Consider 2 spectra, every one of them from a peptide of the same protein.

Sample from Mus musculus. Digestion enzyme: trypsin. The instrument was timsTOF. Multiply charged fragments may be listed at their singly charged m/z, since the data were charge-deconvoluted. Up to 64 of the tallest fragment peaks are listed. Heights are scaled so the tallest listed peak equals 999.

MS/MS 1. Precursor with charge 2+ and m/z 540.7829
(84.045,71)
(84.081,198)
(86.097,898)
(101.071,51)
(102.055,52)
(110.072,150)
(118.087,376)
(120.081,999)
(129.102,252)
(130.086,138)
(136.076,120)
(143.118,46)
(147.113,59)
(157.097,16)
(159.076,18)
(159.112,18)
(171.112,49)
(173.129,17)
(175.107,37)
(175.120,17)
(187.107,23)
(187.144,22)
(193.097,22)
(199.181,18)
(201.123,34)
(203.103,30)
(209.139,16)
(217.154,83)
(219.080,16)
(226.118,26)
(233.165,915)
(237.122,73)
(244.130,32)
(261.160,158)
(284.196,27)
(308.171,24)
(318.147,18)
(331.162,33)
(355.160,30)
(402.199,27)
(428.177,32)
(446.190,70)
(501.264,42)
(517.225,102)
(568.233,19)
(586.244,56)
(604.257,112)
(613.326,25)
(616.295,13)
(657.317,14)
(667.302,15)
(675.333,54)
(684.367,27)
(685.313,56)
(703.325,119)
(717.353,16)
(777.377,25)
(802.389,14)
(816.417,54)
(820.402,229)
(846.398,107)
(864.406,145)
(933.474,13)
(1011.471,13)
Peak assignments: 118.087 y1 +V; 217.154 y2 +V; 820.402 y8; 261.160 b2 +FI; 777.377 b7; 864.406 b8 +S; 802.389 y8-H2O; 846.398 b8-H2O; 233.165 a2; 159.076 internal-AS; 159.112 internal-SV-CO; 173.129 internal-IS-CO; 187.107 internal-SV; 201.123 internal-IS; 244.130 internal-DK; 331.162 internal-SDK; 402.199 internal-KDAS; 446.190 internal-SDKD; 84.081 imm(K-NH3); 86.097 imm(L/I); 120.081 imm(F)
Best hit: FISDKDASVV
Confidence: 98%

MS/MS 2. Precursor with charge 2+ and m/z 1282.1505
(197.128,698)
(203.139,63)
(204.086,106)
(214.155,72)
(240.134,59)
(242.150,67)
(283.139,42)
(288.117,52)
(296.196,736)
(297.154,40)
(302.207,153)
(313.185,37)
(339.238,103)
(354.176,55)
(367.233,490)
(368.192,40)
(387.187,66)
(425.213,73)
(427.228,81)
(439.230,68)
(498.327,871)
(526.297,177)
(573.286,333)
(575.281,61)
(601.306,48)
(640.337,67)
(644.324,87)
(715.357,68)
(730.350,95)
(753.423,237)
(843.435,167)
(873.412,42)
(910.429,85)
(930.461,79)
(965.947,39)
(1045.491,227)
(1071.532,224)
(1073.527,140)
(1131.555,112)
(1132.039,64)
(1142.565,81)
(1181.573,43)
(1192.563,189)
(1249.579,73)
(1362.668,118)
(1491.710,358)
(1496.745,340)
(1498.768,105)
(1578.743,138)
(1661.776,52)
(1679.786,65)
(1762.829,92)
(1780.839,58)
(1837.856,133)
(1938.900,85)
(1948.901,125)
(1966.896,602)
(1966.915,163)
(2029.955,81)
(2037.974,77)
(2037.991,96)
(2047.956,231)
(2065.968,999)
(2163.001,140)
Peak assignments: 203.139 y2 +AI; 302.207 y3 +V; 498.327 y5 +PV; 601.306 b5; 730.350 b6 +E; 843.435 b7 +L; 930.461 b8 +S; 1045.491 b9 +D; 1192.563 b10 +F; 1249.579 b11 +G; 1362.668 b12 +L; 1491.710 b13 +E; 1578.743 b14 +S; 1679.786 b15 +T; 1780.839 b16 +T; 1837.856 b17 +G; 1966.896 b18 +E; 2065.968 b19 +V; 2163.001 b20 +P; 1131.555 b21(2+) +V; 1661.776 b15-H2O; 1762.829 b16-H2O; 910.429 b17-H2O(2+); 1948.901 b18-H2O; 2047.956 b19-H2O; 1938.900 a18; 2037.974 a19; 197.128 internal-VP; 288.117 internal-TGE; 296.196 internal-VPV; 367.233 internal-PVVA; 387.187 internal-GLES
Best hit: KTFSHELSDFGLESTTGEVPVVAI
Confidence: 99%

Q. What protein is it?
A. Protein disulfide-isomerase A3 (Pdia3, P27773).

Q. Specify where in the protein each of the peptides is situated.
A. FISDKDASVV (148-157), KTFSHELSDFGLESTTGEVPVVAI (305-328).

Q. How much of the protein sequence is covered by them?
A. They account for 34 of the protein's 505 residues (7%).